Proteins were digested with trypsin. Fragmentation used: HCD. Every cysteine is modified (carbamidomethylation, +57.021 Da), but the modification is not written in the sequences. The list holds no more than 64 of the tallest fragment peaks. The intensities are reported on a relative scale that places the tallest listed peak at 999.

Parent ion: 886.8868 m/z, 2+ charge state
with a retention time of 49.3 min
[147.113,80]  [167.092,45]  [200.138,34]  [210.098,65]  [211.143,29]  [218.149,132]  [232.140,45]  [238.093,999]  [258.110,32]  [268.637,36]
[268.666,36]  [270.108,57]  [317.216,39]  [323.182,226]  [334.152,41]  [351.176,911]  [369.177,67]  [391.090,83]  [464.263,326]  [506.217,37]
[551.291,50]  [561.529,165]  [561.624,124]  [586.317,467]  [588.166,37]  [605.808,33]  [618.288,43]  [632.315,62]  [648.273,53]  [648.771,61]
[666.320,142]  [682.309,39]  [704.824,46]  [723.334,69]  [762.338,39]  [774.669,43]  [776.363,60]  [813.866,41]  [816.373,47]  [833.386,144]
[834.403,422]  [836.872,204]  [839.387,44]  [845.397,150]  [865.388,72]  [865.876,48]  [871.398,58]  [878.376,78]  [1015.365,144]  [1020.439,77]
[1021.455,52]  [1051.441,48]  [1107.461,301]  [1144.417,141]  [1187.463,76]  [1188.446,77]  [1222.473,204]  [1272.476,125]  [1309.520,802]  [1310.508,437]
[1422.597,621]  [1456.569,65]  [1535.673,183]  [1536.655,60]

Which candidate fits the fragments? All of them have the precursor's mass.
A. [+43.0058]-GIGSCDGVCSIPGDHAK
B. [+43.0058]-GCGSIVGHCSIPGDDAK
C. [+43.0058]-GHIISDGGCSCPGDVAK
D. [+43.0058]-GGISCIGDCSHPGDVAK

The answer is C, [+43.0058]-GHIISDGGCSCPGDVAK.

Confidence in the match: 0.99
Peak annotations:
y1 147.113
y2-H2O 200.138
a2 210.098
y2 218.149
b2 238.093
PGD internal 270.108
y3 317.216
a3 323.182
b3 351.176
PGDV internal 369.177
b4 464.263
b5 551.291
y6 586.317
b6 666.320
b7 723.334
b8-H2O 762.338
y8 833.386
y16++ 836.872
parent-NH3++ 878.376
y11 1107.461
b11 1187.463
y12 1222.473
y13 1309.520
y14 1422.597
b14 1456.569
y15 1535.673